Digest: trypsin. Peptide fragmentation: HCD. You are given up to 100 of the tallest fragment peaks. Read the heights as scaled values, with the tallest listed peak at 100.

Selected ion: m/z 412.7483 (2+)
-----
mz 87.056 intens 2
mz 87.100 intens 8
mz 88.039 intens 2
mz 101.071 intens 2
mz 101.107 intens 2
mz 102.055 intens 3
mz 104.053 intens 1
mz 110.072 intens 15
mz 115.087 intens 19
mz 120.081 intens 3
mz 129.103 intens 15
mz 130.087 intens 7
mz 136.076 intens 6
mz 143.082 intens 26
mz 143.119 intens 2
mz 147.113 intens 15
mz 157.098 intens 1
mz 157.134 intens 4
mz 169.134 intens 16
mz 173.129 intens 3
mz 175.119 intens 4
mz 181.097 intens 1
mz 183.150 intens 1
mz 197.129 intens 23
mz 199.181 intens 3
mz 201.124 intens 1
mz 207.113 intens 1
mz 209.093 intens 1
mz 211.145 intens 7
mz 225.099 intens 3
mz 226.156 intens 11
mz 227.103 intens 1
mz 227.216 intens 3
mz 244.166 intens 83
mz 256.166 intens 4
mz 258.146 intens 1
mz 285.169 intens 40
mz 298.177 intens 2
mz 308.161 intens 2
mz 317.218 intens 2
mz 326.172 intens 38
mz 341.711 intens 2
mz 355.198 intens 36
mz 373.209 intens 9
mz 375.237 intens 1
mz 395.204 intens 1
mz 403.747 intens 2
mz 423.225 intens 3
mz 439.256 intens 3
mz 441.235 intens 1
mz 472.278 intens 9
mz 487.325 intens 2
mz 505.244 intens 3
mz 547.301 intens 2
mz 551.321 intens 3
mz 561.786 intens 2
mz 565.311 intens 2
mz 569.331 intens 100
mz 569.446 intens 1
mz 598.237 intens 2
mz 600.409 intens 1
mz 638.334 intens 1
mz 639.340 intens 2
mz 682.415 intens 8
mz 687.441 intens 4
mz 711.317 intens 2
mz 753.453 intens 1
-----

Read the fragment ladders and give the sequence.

The precursor's neutral mass is 823.482 Da, given m/z 412.7483 and charge 2+.

We read the y series from the C-terminus, starting from water plus a proton (19.018):
y1 147.113: +128.095 = K
y2 244.166: +97.053 = P
y3 373.209: +129.043 = E
y4 472.278: +99.069 = V
y5 569.331: +97.053 = P
y6 682.415: +113.084 = L/I
y7 753.453: +71.038 = A
Whole peptide (MH+) minus the last y ion: 71.04 = A

Beginning at a proton (1.007), read the b ions from the N-terminus:
b2 143.082: +142.075 = tentatively A + A
b3 256.166: +113.084 = L/I

The matching sequence is AAIPVEPK, which has a calculated mass of 823.480 Da. Telling L from I takes more than these masses.

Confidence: 0.99
Fragment assignments: y1 147.113, y2 244.166, y3 373.209, y4 472.278, y5 569.331, y5²⁺ 285.169, y6 682.415, y6²⁺ 341.711, y7 753.453, b2 143.082, b3 256.166, y1-H2O 129.103, y1-NH3 130.087, y2-H2O 226.156, y3-H2O 355.198, y5-H2O 551.321, a2 115.087, precursor-H2O²⁺ 403.747, internal PV-CO 169.134, internal IP-CO 183.150, internal PV 197.129, internal EP-H2O 209.093, internal IP 211.145, internal EP 227.103, internal PVE-H2O 308.161, internal PVE 326.172, internal PVEP 423.225, internal IPVE 439.256, imm. K 101.107, imm. E 102.055